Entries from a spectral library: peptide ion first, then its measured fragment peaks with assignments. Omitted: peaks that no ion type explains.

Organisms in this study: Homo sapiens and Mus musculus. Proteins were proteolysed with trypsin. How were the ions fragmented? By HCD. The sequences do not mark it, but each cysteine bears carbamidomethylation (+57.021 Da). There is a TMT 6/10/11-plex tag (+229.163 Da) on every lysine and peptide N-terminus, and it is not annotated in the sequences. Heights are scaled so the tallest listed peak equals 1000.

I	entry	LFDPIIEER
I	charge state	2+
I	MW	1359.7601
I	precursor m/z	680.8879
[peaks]
158.09;37 = y1-17
175.12;232 = y1
183.15;26 = internal PI-28
211.14;45 = internal PI
230.17;262 = tag ion
243.13;18 = internal IE
287.14;39 = y2-17
304.16;312 = y2
315.26;109 = a1
324.23;21 = internal PII
343.25;177 = b1
416.18;21 = y3-17
433.20;23 = y3
453.27;27 = internal PIIE
462.33;23 = a2
490.32;84 = b2
529.26;20 = y4-17
546.29;17 = y4
605.35;786 = b3
702.40;77 = b4
739.40;47 = y6-17
756.42;1000 = y6
787.49;47 = a5
815.48;170 = b5
871.45;32 = y7
928.57;58 = b6
1018.52;76 = y8
1057.61;63 = b7
Confidence: 0.99

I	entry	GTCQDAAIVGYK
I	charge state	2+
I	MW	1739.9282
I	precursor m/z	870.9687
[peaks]
230.17;1000 = tag ion
287.19;96 = b1
360.24;71 = a2
376.27;428 = y1
388.24;81 = b2
520.27;79 = a3
539.34;150 = y2
548.27;75 = b3
596.36;484 = y3
676.32;117 = b4
695.43;267 = y4
719.36;48 = y11-17^2+
791.35;609 = b5
808.51;98 = y5
862.39;308 = b6
879.55;84 = y6
905.43;195 = a7
933.43;557 = b7
950.58;113 = y7
1018.52;96 = a8
1046.51;259 = b8
1145.57;99 = b9
1202.60;133 = b10
Confidence: 0.99